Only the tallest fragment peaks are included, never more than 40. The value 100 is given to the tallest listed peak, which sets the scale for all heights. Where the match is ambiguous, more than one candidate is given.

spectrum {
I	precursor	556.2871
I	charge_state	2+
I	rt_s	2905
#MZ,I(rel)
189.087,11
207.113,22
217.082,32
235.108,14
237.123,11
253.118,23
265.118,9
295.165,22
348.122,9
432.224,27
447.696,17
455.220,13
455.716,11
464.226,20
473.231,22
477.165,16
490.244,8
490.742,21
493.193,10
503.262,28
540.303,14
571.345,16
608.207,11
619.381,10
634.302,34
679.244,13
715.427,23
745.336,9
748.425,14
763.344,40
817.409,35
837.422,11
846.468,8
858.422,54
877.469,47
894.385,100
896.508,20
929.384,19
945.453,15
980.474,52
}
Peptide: SFEEKPVYI, probability 99%
Modified residues: none
Calculated monoisotopic mass: 1110.5597 Da
Mass error: -0.1 ppm
Matched intensity: 28%
Cleavages seen: 5 of 8
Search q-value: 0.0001
Organism: Homo sapiens
Precursor neutral mass: 1110.560 Da
Order taken from the database: S1-F2, K5-V7
Peak assignments: b8 980.474, y7 877.469, b7 817.409, y2 295.165, a2 207.113, b8 2+ 490.742, b2 235.108, y6 748.425, b4 493.193, y5 619.381
Another precursor seems to contribute: SEMEMAHLY [z=2] - b2 217.082, b3 348.122, y3 432.224, b4 477.165, y4 503.262, b5 608.207, y5 634.302, b6 679.244, y6 763.344, y7 894.385, b8 929.384

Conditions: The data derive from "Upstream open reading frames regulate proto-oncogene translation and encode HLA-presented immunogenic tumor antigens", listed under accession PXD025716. The material is from Homo sapiens. The sample: material: CD34-enriched hematopoietic progenitor cells from mobilized blood; clinical group: benign (no hematological malignancy); extract: HLA class I peptides (W6/32 immunoaffinity); method: nano-LC-MS/MS, Orbitrap Fusion Lumos, CID, positive. Protease digestion: not performed. Precursor fragmentation: CID.